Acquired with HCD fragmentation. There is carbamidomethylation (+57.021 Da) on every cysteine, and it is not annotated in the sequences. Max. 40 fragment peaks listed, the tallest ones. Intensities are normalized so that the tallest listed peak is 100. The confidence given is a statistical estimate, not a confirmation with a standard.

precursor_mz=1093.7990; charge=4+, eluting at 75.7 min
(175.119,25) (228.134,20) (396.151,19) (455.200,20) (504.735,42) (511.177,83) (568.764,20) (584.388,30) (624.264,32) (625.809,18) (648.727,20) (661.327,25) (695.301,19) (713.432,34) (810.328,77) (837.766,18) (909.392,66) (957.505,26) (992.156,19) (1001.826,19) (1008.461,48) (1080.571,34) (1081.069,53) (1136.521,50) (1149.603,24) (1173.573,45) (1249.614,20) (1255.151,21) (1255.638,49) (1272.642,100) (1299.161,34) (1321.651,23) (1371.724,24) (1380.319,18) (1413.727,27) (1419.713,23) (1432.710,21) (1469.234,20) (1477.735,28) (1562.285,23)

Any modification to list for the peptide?
Yes. Reportable: acetylation on the N-terminus.

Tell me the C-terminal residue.
Arginine, written R.

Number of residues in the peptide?
It has 39 residues.

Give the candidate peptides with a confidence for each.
{"[Acetyl]-SEHDLADVVQIAVEDLSPDHPVVLENHVVTDEDEPALKR": "99%"}

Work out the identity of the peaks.
y1: 175.119
int VQ: 228.134
b3: 396.151
b8^2: 455.200
b9^2: 504.735
b4: 511.177
b10^2: 568.764
y5: 584.388
b5: 624.264
b6: 695.301
y6: 713.432
b7: 810.328
b8: 909.392
y8: 957.505
b9: 1008.461
y19^2: 1080.571
y19^2 M+1: 1081.069
b10: 1136.521
y10: 1173.573
b11: 1249.614
y22^2: 1255.151
y11: 1272.642
y12: 1371.724
b13: 1419.713
b26^2: 1432.710
y28^2: 1562.285

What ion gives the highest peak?
The peak at m/z 1272.642 is the ion y11, which here means the last 11 residues (VTDEDEPALKR), charge 1+.